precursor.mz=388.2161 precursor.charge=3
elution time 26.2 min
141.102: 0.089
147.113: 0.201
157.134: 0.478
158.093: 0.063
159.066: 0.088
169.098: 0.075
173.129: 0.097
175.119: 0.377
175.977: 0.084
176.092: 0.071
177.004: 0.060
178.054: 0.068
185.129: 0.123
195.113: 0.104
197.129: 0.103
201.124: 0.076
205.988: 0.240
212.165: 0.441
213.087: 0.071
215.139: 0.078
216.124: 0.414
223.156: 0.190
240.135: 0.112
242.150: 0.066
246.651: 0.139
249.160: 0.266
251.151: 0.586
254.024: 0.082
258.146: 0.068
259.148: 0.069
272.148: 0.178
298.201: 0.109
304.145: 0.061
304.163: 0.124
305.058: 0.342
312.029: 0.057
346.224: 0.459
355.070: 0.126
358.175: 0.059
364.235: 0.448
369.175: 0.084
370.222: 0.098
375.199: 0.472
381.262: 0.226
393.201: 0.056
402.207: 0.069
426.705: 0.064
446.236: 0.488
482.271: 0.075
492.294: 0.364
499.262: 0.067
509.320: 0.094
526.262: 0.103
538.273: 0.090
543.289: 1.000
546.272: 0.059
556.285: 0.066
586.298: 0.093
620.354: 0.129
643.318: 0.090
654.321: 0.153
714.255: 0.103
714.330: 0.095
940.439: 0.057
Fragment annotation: internal PA-CO at 141.102 | y1-NH3 at 158.093 | internal PA at 169.098 | y1 at 175.119 | a2 at 223.156 | internal PAA at 240.135 | internal LQ at 242.150 | b4(2+) at 246.651 | b2 at 251.151 | y5(2+) at 272.148 | y2 at 304.163 | b3-H2O at 346.224 | y3-NH3 at 358.175 | b3 at 364.235 | internal PAAE at 369.175 | y3 at 375.199 | y4 at 446.236 | b4 at 492.294 | y5-NH3 at 526.262 | y5 at 543.289 | b5 at 620.354 | y6-NH3 at 654.321
Peptide call: HLLQQPAAER (prob. 0.99)
PTMs: none; Formula: C50H83N17O15; Theoretical neutral mass: 1161.6255 Da; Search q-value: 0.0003; Protein: Adhesion G protein-coupled receptor L3 (Adgrl3, Q80TS3); Location: 48-57; Protein's organism: Mus musculus; Observed mass: 1161.626 Da

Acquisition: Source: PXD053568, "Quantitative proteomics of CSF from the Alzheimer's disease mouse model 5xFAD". Taxonomy: Mus musculus. Experimental condition: material: cerebrospinal fluid. The digesting enzyme was trypsin. Setup: Q Exactive HF, HCD.